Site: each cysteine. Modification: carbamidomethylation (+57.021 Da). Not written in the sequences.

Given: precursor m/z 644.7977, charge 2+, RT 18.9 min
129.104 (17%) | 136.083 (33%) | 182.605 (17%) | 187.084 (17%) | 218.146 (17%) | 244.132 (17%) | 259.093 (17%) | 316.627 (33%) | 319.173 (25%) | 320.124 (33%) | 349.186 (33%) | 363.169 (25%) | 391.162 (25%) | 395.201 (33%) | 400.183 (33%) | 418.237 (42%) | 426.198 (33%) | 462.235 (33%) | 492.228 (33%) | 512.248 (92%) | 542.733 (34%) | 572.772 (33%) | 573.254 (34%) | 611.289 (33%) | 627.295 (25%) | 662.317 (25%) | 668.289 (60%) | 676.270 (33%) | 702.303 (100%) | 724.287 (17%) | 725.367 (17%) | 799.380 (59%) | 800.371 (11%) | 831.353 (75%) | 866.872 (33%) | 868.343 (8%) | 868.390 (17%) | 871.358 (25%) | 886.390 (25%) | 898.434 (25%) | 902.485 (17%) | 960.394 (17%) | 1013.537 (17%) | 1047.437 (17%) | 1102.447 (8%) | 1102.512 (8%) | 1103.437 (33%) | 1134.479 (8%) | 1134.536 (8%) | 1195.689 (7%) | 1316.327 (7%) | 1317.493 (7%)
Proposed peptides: {"FGDAVHEDVGSR": 0.99}
Modified residues: none; Chemical formula: C54H81N17O20; Precursor mass error: -2.7 ppm; Bond coverage: 6 of 11; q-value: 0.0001; Residues the ladder does not order: F1-D3, E7-D8, G10-R12
Fragment matches:
187.084,b2-H2O
319.173,y3
320.124,b3
363.169,a4
391.162,b4
400.183,y7 2+
418.237,y4
627.295,b6
662.317,y6
799.380,y7
871.358,b8
898.434,y8

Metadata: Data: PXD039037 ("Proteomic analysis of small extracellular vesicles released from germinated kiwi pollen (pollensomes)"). The analysed material came from Actinidia chinensis. Sample conditions: material: extracellular vesicles from pollen; treatment: germinated pollen; medium: germination medium (10% sucrose, boric acid, calcium nitrate). The digesting enzyme was trypsin. Instrument for these spectra: TripleTOF 6600.